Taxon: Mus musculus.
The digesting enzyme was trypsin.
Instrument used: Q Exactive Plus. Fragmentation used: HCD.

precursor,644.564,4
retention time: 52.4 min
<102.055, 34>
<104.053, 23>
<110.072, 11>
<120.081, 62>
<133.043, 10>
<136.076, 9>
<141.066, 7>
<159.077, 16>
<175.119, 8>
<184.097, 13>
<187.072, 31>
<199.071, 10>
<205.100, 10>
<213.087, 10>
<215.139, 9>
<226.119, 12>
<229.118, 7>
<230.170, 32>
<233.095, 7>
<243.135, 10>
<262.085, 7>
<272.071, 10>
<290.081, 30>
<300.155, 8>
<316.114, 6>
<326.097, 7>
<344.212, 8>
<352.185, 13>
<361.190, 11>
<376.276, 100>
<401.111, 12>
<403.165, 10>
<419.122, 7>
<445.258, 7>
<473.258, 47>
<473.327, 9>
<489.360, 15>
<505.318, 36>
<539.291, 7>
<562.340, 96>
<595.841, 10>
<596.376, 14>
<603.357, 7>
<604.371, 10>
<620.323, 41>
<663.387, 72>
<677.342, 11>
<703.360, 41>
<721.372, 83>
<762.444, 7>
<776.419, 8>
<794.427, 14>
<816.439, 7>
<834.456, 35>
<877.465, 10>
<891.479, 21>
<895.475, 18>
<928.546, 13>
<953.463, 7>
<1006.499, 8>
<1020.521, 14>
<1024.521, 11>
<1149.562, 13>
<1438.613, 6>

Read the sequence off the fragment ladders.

The uncharged mass of the precursor at m/z 644.564 (4+) is 2574.227 Da.

For the y series, read from the C-terminus and start from water plus a proton (19.018):
y1 376.276: +357.258 = K(+229.16)
y2 505.318: +129.042 = E
y3 562.340: +57.022 = G
y4 663.387: +101.047 = T
y5 794.427: +131.040 = M
y6 895.475: +101.048 = T
y7 1024.521: +129.046 = E
The whole peptide (MH+) lies 1550.71 above the last y ion, matching a gap, left open

Stepping through the b ions from the N-terminus, beginning from a proton (1.007):
b1 344.212: +343.205 = N with the terminal +229.16
b2 473.258: +129.046 = E
b3 620.323: +147.065 = F
b4 721.372: +101.049 = T
b5 834.456: +113.084 = L/I
b6 891.479: +57.023 = G
b7 1020.521: +129.042 = E
b8 1149.562: +129.041 = E

Across the two ladders, b 1149.562 to the complement of y 1024.521: 402.16 = a gap, left open

The steps fix [+229.1629]-NEFTLGEE<402.16>ETMTGEK[+229.1629], where a mass stands for residues that they leave open. Read L as L or I.

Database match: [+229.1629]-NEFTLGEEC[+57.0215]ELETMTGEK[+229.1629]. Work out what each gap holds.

Gap 402.16 -> C[+57.0215]EL (402.157)
Calculated mass 2574.224 Da; observed 2574.227 Da.

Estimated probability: 0.99
Fragment matches: 376.276 = y1, 505.318 = y2, 562.340 = y3, 663.387 = y4, 794.427 = y5, 895.475 = y6, 1024.521 = y7, 344.212 = b1, 473.258 = b2, 620.323 = b3, 721.372 = b4, 834.456 = b5, 891.479 = b6, 1020.521 = b7, 1149.562 = b8, 776.419 = y5-H2O, 877.465 = y6-H2O, 1006.499 = y7-H2O, 703.360 = b4-H2O, 816.439 = b5-H2O, 445.258 = a2, 141.066 = int TG-H2O, 159.077 = int TG, 187.072 = int GE, 205.100 = int TM-CO, 215.139 = int TL, 233.095 = int TM, 243.135 = int EL, 262.085 = int EC[+57.0215]-CO, 272.071 = int EC[+57.0215]-H2O, 290.081 = int EC[+57.0215], 300.155 = int LGE, 316.114 = int GEE, 401.111 = int EEC[+57.0215]-H2O, 403.165 = int C[+57.0215]EL, 419.122 = int EEC[+57.0215], 102.055 = immonium E, 104.053 = immonium M, 120.081 = immonium F, 133.043 = immonium C(cam), 230.170 = whole tag